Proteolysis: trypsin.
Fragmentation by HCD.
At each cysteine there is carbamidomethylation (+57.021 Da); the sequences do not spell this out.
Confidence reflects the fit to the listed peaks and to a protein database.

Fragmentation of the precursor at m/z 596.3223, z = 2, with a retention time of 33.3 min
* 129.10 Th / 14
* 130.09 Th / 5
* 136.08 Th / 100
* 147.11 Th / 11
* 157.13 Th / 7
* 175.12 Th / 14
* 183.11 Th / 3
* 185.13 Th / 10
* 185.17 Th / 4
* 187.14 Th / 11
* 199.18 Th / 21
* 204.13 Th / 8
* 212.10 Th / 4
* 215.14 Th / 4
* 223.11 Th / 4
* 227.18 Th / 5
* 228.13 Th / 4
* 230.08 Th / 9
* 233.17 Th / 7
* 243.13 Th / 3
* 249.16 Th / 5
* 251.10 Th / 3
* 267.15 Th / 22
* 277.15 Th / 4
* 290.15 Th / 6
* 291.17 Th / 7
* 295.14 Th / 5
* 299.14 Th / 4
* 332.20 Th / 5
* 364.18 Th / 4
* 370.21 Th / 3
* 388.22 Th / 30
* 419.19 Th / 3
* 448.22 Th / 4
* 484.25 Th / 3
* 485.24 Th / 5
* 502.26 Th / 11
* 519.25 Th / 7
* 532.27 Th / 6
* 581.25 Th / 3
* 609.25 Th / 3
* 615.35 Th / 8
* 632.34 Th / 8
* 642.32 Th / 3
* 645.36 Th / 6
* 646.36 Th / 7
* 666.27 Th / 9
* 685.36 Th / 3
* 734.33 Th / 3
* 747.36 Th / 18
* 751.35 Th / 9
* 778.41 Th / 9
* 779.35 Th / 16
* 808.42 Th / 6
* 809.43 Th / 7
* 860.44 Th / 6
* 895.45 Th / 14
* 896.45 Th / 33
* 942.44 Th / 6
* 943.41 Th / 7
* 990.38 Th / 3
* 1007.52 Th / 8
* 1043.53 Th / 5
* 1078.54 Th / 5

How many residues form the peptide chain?
Length: 11 residues.

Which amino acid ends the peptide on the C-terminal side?
Arginine [R].

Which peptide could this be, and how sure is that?
IAFIDLAGSER
Confidence in the match: confident
Other contenders: none close

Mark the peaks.
157.13 is a2; 175.12 is y1; 185.13 is b2; 332.20 is b3; 448.22 is y4; 519.25 is y5; 632.34 is y6; 747.36 is y7; 860.44 is y8; 1007.52 is y9; 1078.54 is y10
Probably co-isolated: FFSYLIEDR/2 at m/z 595.30, with 290.15 is y2; 295.14 is b2; 419.19 is y3; 532.27 is y4; 645.36 is y5; 808.42 is y6; 895.45 is y7